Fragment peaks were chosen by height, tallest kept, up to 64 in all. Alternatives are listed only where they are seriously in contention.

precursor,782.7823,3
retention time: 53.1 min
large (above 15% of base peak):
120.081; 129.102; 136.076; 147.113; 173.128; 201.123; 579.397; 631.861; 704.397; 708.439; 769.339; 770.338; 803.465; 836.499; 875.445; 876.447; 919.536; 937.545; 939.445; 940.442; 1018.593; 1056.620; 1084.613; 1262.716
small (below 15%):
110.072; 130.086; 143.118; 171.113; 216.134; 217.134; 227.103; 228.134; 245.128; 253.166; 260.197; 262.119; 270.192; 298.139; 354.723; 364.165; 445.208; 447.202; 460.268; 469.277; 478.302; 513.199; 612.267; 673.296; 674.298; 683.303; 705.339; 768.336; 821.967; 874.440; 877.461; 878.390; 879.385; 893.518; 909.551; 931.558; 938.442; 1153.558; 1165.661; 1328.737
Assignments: 120.08 (imm F); 704.40 (y6); 1084.61 (b9); 129.10 (y1-H2O); 1262.72 (y11); 937.55 (b8); 1056.62 (a9); 919.54 (b8-H2O); 631.86 (y11^2); 147.11 (y1); 708.44 (b6); 1018.59 (y9); 836.50 (b7); 579.40 (b5); 803.47 (y7); 130.09 (y1-NH3); 253.17 (b2-NH3); 469.28 (b8^2); 217.13 (FP-CO internal); 270.19 (b2); 1165.66 (y10); 260.20 (y2); 909.55 (a8); 460.27 (b8-H2O^2); 298.14 (PEA internal); 1328.74 (b11); 216.13 (SK internal); 478.30 (y4); 931.56 (y8); 445.21 (PEAF internal); 821.97 (b14^2); 245.13 (FP internal); 227.10 (PE internal); 354.72 (b6^2)
Plausible peptides:
  IRPVIEQTFPFSKVPEAFLK (confidence 0.99)
Modifications: none | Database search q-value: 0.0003 | Source protein: NAD(P)H oxidoreductase RTN4IP1, mitochondrial (RTN4IP1, Q8WWV3) | Taxon: Homo sapiens | Observed mass: 2345.325 Da

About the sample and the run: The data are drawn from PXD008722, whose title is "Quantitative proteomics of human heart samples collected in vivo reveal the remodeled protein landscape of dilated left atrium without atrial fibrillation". Material from Homo sapiens was analysed. Conditions of this sample: material: right atrium biopsy; clinical group: mitral valve regurgitation; fraction: 6. Proteins were digested with trypsin. Fragmentation by HCD; spectra measured on Q Exactive.